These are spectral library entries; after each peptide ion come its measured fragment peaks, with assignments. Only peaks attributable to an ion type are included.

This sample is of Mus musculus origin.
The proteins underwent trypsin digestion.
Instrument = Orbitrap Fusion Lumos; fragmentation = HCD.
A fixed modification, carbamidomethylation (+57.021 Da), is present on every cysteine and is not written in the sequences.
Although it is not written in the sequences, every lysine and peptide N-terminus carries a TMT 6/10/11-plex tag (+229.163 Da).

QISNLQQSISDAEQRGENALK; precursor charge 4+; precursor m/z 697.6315
m/z=230.1700, I=11.0 = tag ion
m/z=358.2289, I=18.3 = b1
m/z=376.2756, I=17.6 = y1
m/z=393.2397, I=7.4 = y5-H2O++
m/z=471.3129, I=22.2 = b2
m/z=489.3598, I=9.8 = y2
m/z=540.3343, I=6.3 = b3-H2O
m/z=558.3448, I=16.3 = b3
m/z=560.3971, I=4.9 = y3
m/z=572.8355, I=12.3 = y8++
m/z=644.3926, I=7.2 = a4
m/z=654.3775, I=9.0 = b4-H2O
m/z=672.3878, I=100.0 = b4
m/z=672.8754, I=35.6 = y10++
m/z=673.3831, I=42.7 = y10++ isotope
m/z=674.4395, I=6.8 = y4
m/z=730.3890, I=10.9 = y11++
m/z=730.8904, I=13.6 = y11++ isotope
m/z=757.4769, I=11.1 = a5
m/z=773.9048, I=52.1 = y12++
m/z=774.4063, I=57.9 = y12++ isotope
m/z=785.4715, I=38.7 = b5
m/z=830.4470, I=16.9 = y13++
m/z=830.9482, I=20.5 = y13++ isotope
m/z=860.5034, I=10.4 = y6
m/z=865.4565, I=5.0 = y14-NH3++
m/z=873.9627, I=27.2 = y14++
m/z=874.4641, I=34.9 = y14++ isotope
m/z=913.5300, I=25.8 = b6
m/z=928.9870, I=4.7 = y15-H2O++
m/z=929.4825, I=11.8 = y15-NH3++
m/z=937.9915, I=12.2 = y15++
m/z=938.4932, I=19.9 = y15++ isotope
m/z=1110.6101, I=8.0 = b8-H2O
Confidence: very strong

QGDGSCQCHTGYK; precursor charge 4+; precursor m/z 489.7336
m/z=133.0428, I=19.6 = imm(C(cam))
m/z=136.0755, I=19.0 = imm(Y)
m/z=230.1700, I=80.3 = tag ion
m/z=298.0970, I=21.9 = CH internal
m/z=330.2343, I=15.2 = a1
m/z=358.2288, I=36.4 = b1
m/z=376.2757, I=100.0 = y1
m/z=398.2233, I=24.1 = b2-NH3
m/z=415.2503, I=33.4 = b2
m/z=530.2773, I=60.7 = b3
m/z=539.3398, I=27.5 = y2
m/z=553.2741, I=17.4 = y7-NH3++
m/z=587.2987, I=53.2 = b4
m/z=596.3606, I=81.5 = y3
m/z=656.3217, I=14.0 = b5-H2O
m/z=674.3321, I=21.0 = b5
m/z=697.4083, I=67.2 = y4
m/z=834.4669, I=19.5 = y5
Confidence: very strong